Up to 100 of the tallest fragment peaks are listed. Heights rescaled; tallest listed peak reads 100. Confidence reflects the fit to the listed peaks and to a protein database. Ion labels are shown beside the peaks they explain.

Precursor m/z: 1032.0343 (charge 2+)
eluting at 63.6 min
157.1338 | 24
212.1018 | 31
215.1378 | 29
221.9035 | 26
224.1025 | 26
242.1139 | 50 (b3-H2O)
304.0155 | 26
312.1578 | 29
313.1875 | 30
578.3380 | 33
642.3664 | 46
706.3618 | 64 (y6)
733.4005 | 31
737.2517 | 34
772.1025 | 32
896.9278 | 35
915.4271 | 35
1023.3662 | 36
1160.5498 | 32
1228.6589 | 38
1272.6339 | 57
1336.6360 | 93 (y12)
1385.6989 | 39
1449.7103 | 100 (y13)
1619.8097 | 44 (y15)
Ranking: {"ASTIAGLIADEMALGM(+15.99)INQK": "about even, 60%"}
Precursor neutral mass: 2062.054 Da

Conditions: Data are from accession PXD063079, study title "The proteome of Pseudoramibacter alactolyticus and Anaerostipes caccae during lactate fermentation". Species in the dataset: Anaerostipes caccae and Pseudoramibacter alactolyticus. Conditions of this sample: material: cells; time: mid-exponential phase. Proteolysis was carried out with trypsin. Fragmentation was carried out by HCD, with Q Exactive as the instrument.